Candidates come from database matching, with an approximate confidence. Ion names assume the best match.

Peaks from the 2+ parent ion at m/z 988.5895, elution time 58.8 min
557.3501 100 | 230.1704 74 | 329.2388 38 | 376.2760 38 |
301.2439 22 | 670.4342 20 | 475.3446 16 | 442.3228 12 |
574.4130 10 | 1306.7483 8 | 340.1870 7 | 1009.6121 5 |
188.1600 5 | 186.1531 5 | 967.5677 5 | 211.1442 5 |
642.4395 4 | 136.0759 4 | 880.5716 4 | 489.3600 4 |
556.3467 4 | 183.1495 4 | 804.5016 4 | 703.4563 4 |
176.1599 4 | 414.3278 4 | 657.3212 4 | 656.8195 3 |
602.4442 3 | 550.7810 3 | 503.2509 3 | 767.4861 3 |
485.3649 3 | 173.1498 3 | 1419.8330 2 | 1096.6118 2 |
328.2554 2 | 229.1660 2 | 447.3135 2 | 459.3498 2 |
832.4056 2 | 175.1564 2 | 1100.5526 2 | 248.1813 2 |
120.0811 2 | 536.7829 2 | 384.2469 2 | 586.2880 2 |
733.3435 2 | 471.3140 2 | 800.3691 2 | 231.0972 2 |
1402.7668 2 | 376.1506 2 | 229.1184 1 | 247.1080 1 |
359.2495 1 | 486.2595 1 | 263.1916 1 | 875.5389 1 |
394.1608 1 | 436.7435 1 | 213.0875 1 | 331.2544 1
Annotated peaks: [(376.2760, "y1"), (475.3446, "y2"), (574.4130, "y3"), (703.4563, "y4"), (804.5016, "y5"), (967.5677, "y6"), (1096.6118, "y7"), (1306.7483, "y9"), (1419.8330, "y10"), (329.2388, "b1"), (442.3228, "b2"), (557.3501, "b3"), (670.4342, "b4"), (767.4861, "b5"), (880.5716, "b6"), (1009.6121, "b7"), (1402.7668, "b10"), (359.2495, "y1-NH3"), (301.2439, "a1"), (414.3278, "a2"), (642.4395, "a4"), (183.1495, "int(LP-CO)"), (211.1442, "int(LP)"), (213.0875, "int(TE-H2O)"), (229.1184, "int(ID)"), (231.0972, "int(TE)"), (340.1870, "int(PLE)"), (376.1506, "int(EYT-H2O)"), (394.1608, "int(EYT)"), (503.2509, "int(PLEY)"), (733.3435, "int(PLEYTE)"), (136.0759, "imm Y"), (230.1704, "tag ion")]
Leading candidate: (tmt)-VIDLPLEYTEVVK(tmt)
Est. probability: 99%
PTMs: a TMT 6/10/11-plex tag on the N-terminus and a TMT 6/10/11-plex tag on K13 | Formula: C87[13C]8H156N16[15N]2O26 | Theoretical neutral mass: 1975.1647 Da | Precursor mass error: -0.1 ppm | Bond coverage: 12 of 12 | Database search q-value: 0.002 | From protein: Titin (Ttn, A2ASS6) | Species: Mus musculus | Cleavage: one end was not made by the enzyme

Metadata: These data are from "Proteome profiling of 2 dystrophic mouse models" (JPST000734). Sample: Mus musculus. The sample: strain: C57BL/6 background; material: tibialis anterior muscle; health: mixed: healthy and Duchenne muscular dystrophy models; time: 16 weeks of age; multiplexed genotypes: wild type, mdx, mdx52 (3 mice each); fraction: IEF fraction 28. The peptides come from proteins digested with trypsin. MS/MS on Q Exactive, fragmentation by HCD.